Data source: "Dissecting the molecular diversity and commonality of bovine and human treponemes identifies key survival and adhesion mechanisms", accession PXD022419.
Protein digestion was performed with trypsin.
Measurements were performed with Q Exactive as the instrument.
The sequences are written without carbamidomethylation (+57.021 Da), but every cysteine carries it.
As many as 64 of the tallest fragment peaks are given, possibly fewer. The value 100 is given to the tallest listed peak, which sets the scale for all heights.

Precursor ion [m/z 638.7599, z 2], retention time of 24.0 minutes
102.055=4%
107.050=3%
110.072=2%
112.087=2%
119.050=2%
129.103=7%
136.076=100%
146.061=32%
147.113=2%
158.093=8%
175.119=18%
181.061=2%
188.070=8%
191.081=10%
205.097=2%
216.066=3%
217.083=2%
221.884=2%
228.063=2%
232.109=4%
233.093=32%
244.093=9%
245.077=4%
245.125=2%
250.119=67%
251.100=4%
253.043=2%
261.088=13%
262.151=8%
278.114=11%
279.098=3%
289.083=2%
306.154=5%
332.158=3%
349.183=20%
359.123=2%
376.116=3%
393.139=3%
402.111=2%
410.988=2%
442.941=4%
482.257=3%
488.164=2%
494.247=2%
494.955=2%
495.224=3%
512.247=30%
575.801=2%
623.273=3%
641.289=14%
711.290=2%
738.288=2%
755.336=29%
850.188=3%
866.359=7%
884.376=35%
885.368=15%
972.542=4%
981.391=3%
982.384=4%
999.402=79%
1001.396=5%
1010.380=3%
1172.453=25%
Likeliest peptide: NYDENEYSSR
Reliability: 99%
Modified residues: none
Error: +3.8 ppm
Intensity explained: 71%
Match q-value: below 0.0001
Measured neutral mass: 1275.505 Da
Fragment matches: 175.12 (y1); 262.15 (y2); 349.18 (y3); 512.25 (y4); 641.29 (y5); 755.34 (y6); 884.38 (y7); 999.40 (y8); 278.11 (b2); 393.14 (b3); 158.09 (y1-17); 245.13 (y2-17); 332.16 (y3-17); 495.22 (y4-17); 623.27 (y5-18); 866.36 (y7-18); 981.39 (y8-18); 982.38 (y8-17); 261.09 (b2-17); 376.12 (b3-17); 250.12 (a2); 217.08 (internal DE-28); 244.09 (internal EN); 245.08 (internal DE); 279.10 (internal YD); 359.12 (internal DEN); 488.16 (internal DENE); 102.06 (imm E); 112.09 (imm R-17); 136.08 (imm Y)